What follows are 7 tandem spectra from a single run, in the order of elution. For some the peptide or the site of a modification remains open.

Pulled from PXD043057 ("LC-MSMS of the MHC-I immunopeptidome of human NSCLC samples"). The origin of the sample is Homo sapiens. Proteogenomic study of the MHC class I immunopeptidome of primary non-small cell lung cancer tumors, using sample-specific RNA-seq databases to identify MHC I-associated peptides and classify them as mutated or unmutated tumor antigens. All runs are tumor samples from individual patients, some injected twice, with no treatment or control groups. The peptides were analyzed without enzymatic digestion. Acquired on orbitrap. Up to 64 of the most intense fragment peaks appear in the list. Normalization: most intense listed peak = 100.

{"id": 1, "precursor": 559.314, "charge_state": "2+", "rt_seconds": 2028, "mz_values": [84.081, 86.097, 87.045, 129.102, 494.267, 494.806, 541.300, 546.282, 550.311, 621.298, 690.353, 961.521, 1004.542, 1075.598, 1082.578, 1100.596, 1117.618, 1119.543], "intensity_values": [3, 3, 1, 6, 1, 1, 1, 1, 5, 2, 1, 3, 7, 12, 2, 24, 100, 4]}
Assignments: no ion series assigned
Suggested sequence: unassigned

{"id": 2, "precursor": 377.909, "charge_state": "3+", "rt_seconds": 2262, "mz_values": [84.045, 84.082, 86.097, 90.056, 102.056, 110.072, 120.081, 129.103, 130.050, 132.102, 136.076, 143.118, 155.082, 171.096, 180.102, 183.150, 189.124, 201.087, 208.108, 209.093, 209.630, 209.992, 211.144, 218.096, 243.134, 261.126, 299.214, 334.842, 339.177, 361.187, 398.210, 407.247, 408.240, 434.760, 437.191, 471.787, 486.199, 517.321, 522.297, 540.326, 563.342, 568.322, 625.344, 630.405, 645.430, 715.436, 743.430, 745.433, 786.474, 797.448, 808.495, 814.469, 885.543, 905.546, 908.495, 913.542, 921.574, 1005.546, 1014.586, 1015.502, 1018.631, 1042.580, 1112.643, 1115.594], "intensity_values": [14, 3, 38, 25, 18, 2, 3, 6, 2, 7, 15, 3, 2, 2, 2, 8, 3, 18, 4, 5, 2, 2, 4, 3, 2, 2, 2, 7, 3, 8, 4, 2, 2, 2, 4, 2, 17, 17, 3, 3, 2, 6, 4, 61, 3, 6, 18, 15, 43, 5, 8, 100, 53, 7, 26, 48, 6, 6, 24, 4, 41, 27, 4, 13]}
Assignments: 132.102 = y1 +L; 645.430 = y5; 808.495 = y6 +Y; 921.574 = y7 +L; 1018.631 = y8 +P; 211.144 = b2 +IP; 243.134 = y2-18; 183.150 = a2; 84.045 = immonium E-18; 84.082 = immonium K-17; 86.097 = immonium L/I; 102.056 = immonium E; 136.076 = immonium Y
Suggested sequence: IPLYKKKEL
Estimated confidence: fairly confident
Calculated mass: 1130.7063 Da | Intensity explained: 21% | Cleavages seen: 5 of 8 | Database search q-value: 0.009 | Species: Homo sapiens | Stretches of unproven order: K5-E8

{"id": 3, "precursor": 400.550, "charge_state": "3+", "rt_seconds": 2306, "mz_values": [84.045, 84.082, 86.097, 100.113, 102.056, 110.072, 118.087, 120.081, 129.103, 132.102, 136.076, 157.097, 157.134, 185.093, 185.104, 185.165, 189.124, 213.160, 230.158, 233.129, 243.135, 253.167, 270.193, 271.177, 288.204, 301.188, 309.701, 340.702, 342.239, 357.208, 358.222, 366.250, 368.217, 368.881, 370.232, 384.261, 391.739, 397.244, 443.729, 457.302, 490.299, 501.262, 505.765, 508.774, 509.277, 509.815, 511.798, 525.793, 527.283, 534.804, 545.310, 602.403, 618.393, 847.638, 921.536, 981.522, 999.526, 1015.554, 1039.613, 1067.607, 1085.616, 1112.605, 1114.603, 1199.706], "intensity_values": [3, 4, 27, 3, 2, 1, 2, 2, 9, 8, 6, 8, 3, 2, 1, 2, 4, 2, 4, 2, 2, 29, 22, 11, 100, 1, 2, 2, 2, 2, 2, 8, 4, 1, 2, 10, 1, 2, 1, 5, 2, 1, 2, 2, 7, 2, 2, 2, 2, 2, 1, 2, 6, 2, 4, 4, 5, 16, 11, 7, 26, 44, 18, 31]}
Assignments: no ion series assigned
Suggested sequence: not identified

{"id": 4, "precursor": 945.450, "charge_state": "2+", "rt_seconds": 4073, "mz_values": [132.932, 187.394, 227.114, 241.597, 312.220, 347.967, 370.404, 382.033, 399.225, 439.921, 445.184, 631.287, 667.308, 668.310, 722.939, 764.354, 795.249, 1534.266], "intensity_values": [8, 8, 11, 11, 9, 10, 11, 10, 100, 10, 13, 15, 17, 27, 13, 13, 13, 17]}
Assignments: no ion series assigned
Suggested sequence: none found

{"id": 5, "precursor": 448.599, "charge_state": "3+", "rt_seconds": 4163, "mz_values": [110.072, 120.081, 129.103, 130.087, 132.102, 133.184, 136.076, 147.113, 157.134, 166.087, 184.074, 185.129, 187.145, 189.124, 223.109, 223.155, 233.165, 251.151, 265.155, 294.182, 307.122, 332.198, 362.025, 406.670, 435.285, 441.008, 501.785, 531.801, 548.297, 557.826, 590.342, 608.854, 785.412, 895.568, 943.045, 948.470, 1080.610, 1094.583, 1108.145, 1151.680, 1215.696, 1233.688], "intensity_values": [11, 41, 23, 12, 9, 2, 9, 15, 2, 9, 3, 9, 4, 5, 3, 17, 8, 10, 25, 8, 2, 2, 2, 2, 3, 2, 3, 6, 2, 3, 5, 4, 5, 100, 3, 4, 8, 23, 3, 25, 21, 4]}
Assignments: no ion series assigned
Suggested sequence: not identified

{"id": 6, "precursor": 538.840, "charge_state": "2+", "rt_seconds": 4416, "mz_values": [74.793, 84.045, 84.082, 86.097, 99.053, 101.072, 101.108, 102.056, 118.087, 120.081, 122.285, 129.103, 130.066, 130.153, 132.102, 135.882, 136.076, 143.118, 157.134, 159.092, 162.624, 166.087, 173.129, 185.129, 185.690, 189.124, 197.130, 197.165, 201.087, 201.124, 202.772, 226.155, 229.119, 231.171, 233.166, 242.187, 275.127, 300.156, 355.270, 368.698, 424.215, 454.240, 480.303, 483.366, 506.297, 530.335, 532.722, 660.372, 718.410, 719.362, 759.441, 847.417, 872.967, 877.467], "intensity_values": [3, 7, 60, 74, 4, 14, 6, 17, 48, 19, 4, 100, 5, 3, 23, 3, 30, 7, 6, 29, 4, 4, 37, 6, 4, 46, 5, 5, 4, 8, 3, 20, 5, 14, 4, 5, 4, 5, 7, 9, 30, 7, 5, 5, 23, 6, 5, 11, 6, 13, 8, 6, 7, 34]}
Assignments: 118.087 = y1 +V; 189.124 = y2 +A; 242.187 = b2 +KL; 355.270 = b3 +L; 483.366 = b4 +K; 480.303 = b8(2+); 300.156 = y3-18; 101.108 = a1; 530.335 = p-17(2+); 84.045 = immonium E-18; 84.082 = immonium K-17; 86.097 = immonium L/I; 102.056 = immonium E; 136.076 = immonium Y
Suggested sequence: KLLKYLEAV
Estimated confidence: leaning

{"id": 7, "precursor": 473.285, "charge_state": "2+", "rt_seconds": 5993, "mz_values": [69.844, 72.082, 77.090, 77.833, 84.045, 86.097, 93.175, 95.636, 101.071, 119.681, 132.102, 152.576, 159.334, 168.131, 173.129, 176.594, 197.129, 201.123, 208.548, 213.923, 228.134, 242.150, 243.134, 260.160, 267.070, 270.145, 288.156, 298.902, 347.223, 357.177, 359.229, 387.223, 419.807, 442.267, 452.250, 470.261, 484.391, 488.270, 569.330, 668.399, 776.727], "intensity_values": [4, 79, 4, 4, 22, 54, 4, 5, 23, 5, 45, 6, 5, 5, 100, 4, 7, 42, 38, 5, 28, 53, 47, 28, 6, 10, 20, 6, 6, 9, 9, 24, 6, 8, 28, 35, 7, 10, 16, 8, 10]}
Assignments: 132.102 = y1 +L; 260.160 = y2 +Q; 359.229 = y3 +V; 201.123 = b2 +SL; 288.156 = b3 +S; 488.270 = b5 +SL; 242.150 = y2-18; 243.134 = y2-17; 270.145 = b3-18; 357.177 = b4-18; 470.261 = b5-18; 569.330 = b6-18; 668.399 = b7-18; 173.129 = a2; 228.134 = int VQ; 387.223 = int SSLV; 72.082 = immonium V; 84.045 = immonium Q-17; 86.097 = immonium L/I; 101.071 = immonium Q
Suggested sequence: SLSSLVVQL
Estimated confidence: confident
Calculated mass: 944.5542 Da | Intensity explained: 79% | Cleavages seen: 6 of 8 | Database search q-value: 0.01 | Species: Homo sapiens | Stretches of unproven order: S1-L2, S4-L5